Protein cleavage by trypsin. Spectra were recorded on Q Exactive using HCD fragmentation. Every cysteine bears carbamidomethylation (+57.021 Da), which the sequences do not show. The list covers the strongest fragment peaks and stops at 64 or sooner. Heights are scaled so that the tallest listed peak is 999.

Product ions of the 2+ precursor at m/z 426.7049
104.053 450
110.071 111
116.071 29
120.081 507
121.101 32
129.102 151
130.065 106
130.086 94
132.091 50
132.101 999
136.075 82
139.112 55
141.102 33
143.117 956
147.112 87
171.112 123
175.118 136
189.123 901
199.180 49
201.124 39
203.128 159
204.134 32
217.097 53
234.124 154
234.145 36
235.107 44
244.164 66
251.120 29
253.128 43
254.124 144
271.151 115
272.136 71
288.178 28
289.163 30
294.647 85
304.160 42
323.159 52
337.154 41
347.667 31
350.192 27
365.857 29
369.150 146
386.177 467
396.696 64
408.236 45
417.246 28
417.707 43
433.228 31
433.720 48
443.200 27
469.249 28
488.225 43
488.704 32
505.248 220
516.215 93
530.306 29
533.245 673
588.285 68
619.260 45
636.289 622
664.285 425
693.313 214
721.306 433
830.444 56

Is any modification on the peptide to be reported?
Modifications to report: none.

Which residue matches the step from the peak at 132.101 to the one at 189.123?
The gap comes to 57.022. The residue that fits is glycine (G), residue mass 57.021.

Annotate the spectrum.
  132.10 y1 +L
  189.12 y2 +G
  271.15 b2 +NR
  386.18 b3 +D
  533.25 b4 +F
  664.29 b5 +M
  721.31 b6 +G
  171.11 y2-H2O
  254.12 b2-NH3
  369.15 b3-NH3
  516.22 b4-NH3
  505.25 a4
  636.29 a5
  693.31 a6
  272.14 internal RD
  104.05 imm. M
  120.08 imm. F

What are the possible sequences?
NRDFMGL
Posterior probability: 95%

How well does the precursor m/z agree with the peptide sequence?
Error -0.9 ppm vs. calculated m/z 426.7053.

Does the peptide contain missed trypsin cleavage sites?
Missed sites: 1, after R2.

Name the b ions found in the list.
b2, b3, b4, b5 and b6.

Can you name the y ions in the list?
y1 and y2.